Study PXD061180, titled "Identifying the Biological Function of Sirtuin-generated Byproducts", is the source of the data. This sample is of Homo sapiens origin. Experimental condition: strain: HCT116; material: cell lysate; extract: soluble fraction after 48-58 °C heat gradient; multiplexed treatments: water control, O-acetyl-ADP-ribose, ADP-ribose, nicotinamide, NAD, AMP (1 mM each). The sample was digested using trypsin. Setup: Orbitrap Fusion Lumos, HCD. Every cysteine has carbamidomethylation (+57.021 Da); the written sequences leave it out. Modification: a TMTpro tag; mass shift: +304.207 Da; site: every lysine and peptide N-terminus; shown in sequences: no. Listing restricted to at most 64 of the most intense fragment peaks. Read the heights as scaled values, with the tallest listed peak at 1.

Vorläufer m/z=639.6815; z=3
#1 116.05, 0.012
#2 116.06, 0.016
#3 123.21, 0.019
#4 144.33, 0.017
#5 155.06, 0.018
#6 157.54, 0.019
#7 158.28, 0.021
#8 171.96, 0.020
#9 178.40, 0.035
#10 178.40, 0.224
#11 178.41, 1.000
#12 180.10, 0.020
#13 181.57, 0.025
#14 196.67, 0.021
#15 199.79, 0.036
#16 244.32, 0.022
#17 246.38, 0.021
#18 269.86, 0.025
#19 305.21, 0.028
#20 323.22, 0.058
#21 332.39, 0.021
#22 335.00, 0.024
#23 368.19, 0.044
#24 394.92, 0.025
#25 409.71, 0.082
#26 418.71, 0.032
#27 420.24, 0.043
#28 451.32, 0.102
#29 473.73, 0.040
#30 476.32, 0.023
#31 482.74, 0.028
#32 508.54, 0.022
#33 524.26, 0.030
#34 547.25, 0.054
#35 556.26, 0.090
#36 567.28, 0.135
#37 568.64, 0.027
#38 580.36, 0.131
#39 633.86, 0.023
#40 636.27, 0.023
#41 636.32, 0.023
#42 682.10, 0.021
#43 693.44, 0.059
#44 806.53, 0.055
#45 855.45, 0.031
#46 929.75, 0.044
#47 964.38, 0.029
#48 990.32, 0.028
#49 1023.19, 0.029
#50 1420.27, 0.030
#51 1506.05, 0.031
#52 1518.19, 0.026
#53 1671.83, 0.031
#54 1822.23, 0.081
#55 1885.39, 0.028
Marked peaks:
451.32  y1 +K
580.36  y2 +E
693.44  y3 +L
806.53  y4 +L
420.24  b1 +D
567.28  b2 +M[Oxidation]
305.21  whole tag
Peptide call: DM[Oxidation]PATQM[Oxidation]LLEK
Certainty: very high, 99%
Also possible: none found
Chemical formula: C70[13C]14H143N15[15N]4O26S2
Calculated mass: 1916.0244 Da
Share of listed intensity explained: 17%
Bond coverage: 6 of 10
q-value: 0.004
Order taken from the database: P3-M7